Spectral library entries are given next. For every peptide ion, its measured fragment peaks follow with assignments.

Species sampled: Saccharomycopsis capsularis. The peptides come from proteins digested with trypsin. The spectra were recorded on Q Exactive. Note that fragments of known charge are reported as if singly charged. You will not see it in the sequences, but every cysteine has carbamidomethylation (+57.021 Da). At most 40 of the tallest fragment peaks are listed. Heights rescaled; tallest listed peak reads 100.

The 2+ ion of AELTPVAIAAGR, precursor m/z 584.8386
m/z: 102.055; Int: 5 imm. E
m/z: 110.071; Int: 3
m/z: 120.080; Int: 23
m/z: 129.102; Int: 4
m/z: 136.075; Int: 5
m/z: 155.081; Int: 5
m/z: 158.092; Int: 3 y(1)-NH3
m/z: 169.132; Int: 14 int PV-CO
m/z: 173.091; Int: 18 a(2)
m/z: 175.118; Int: 14 y(1)
m/z: 187.143; Int: 3 int LT-CO
m/z: 193.096; Int: 6
m/z: 197.127; Int: 8 int PV
m/z: 199.179; Int: 3
m/z: 201.086; Int: 42 b(2)
m/z: 215.138; Int: 13 int LT
m/z: 219.148; Int: 4
m/z: 229.118; Int: 2
m/z: 239.112; Int: 2
m/z: 249.122; Int: 4
m/z: 257.113; Int: 2
m/z: 268.164; Int: 8 int PVA
m/z: 271.176; Int: 3
m/z: 274.186; Int: 2
m/z: 298.176; Int: 2 int TPV
m/z: 302.148; Int: 4
m/z: 303.177; Int: 2 y(3)
m/z: 314.170; Int: 10 b(3)
m/z: 326.171; Int: 3
m/z: 374.212; Int: 8 y(4)
m/z: 415.217; Int: 6 b(4)
m/z: 458.234; Int: 3
m/z: 472.216; Int: 3
m/z: 487.295; Int: 8 y(5)
m/z: 558.333; Int: 22 y(6)
m/z: 657.400; Int: 6 y(7)
m/z: 685.388; Int: 4
m/z: 754.452; Int: 100 y(8)
m/z: 855.496; Int: 13 y(9)
m/z: 968.583; Int: 7 y(10)
How sure: 99%

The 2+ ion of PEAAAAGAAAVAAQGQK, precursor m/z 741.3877
m/z: 115.086; Int: 6
m/z: 129.101; Int: 9 y(1)-H2O
m/z: 130.086; Int: 8 y(1)-NH3
m/z: 147.112; Int: 9 y(1)
m/z: 155.081; Int: 7
m/z: 199.107; Int: 45 a(2)
m/z: 214.117; Int: 6 int AAA
m/z: 226.117; Int: 8
m/z: 227.102; Int: 84 b(2)
m/z: 239.094; Int: 8
m/z: 244.130; Int: 6
m/z: 271.141; Int: 10 int AAQ
m/z: 285.156; Int: 6 int AAAA
m/z: 297.154; Int: 6
m/z: 298.138; Int: 100 b(3)
m/z: 299.059; Int: 18
m/z: 332.192; Int: 12 y(3)
m/z: 342.178; Int: 9
m/z: 359.024; Int: 11
m/z: 369.176; Int: 31 b(4)
m/z: 412.216; Int: 36 a(5)
m/z: 440.213; Int: 23 b(5)
m/z: 443.224; Int: 6 y(4)-NH3
m/z: 460.246; Int: 8 y(4)
m/z: 466.229; Int: 6
m/z: 483.257; Int: 6
m/z: 484.253; Int: 10
m/z: 497.232; Int: 6
m/z: 511.246; Int: 10 b(6)
m/z: 512.277; Int: 6
m/z: 531.291; Int: 18 y(5)
m/z: 602.323; Int: 33 y(6)
m/z: 701.388; Int: 15 y(7)
m/z: 710.339; Int: 6 b(9)
m/z: 772.430; Int: 13 y(8)
m/z: 843.457; Int: 15 y(9)
m/z: 914.495; Int: 7 y(10)
m/z: 971.517; Int: 57 y(11)
m/z: 1042.552; Int: 32 y(12)
m/z: 1113.583; Int: 25 y(13)
How sure: 99%

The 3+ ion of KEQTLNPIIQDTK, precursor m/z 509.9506
m/z: 104.053; Int: 34
m/z: 110.071; Int: 30
m/z: 120.080; Int: 16
m/z: 129.102; Int: 35 y(1)-H2O
m/z: 130.086; Int: 13 y(1)-NH3
m/z: 136.075; Int: 12
m/z: 146.063; Int: 12
m/z: 147.112; Int: 23 y(1)
m/z: 172.115; Int: 32
m/z: 175.118; Int: 16
m/z: 183.112; Int: 11
m/z: 183.148; Int: 23
m/z: 191.084; Int: 9
m/z: 211.144; Int: 13
m/z: 217.136; Int: 79
m/z: 223.155; Int: 13
m/z: 235.118; Int: 13
m/z: 245.131; Int: 13
m/z: 248.159; Int: 23 y(2)
m/z: 249.160; Int: 11
m/z: 251.149; Int: 10
m/z: 277.154; Int: 11
m/z: 288.201; Int: 14
m/z: 340.146; Int: 100
m/z: 363.185; Int: 11 y(3)
m/z: 397.167; Int: 30
m/z: 400.236; Int: 12
m/z: 417.243; Int: 10
m/z: 487.249; Int: 12 b(4)
m/z: 532.273; Int: 9
m/z: 604.327; Int: 32 y(5)
m/z: 661.310; Int: 14
m/z: 697.348; Int: 13 b(6)-NH3
m/z: 702.410; Int: 12
m/z: 711.375; Int: 11
m/z: 714.374; Int: 22 b(6)
m/z: 758.329; Int: 15
m/z: 775.353; Int: 68
m/z: 800.467; Int: 16
m/z: 888.436; Int: 17
How sure: 99%

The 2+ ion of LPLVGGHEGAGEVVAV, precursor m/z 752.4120
m/z: 102.055; Int: 3 imm. E
m/z: 110.071; Int: 6 imm. H
m/z: 118.086; Int: 7 y(1)
m/z: 120.081; Int: 9
m/z: 129.102; Int: 7
m/z: 136.075; Int: 8
m/z: 143.117; Int: 10
m/z: 147.113; Int: 4
m/z: 155.081; Int: 4
m/z: 171.112; Int: 13 y(2)-H2O
m/z: 175.119; Int: 3
m/z: 183.149; Int: 13 a(2)
m/z: 189.123; Int: 20 y(2)
m/z: 211.143; Int: 24 b(2)
m/z: 213.160; Int: 3 int LV
m/z: 229.119; Int: 3 int EV
m/z: 268.166; Int: 2
m/z: 278.117; Int: 3
m/z: 310.211; Int: 6 int PLV
m/z: 324.227; Int: 7 b(3)
m/z: 376.185; Int: 4
m/z: 395.302; Int: 3 a(4)
m/z: 414.269; Int: 14
m/z: 423.295; Int: 4 b(4)
m/z: 621.208; Int: 5
m/z: 695.273; Int: 8
m/z: 794.340; Int: 12
m/z: 893.402; Int: 6
m/z: 907.419; Int: 6
m/z: 931.485; Int: 3
m/z: 976.478; Int: 5
m/z: 988.511; Int: 6 b(11)
m/z: 1004.466; Int: 5
m/z: 1004.477; Int: 23
m/z: 1006.483; Int: 4 y(11)-H2O
m/z: 1089.565; Int: 14 a(12)
m/z: 1103.539; Int: 22
m/z: 1117.559; Int: 100 b(12)
m/z: 1188.634; Int: 13 a(13)
m/z: 1216.628; Int: 35 b(13)
How sure: 99%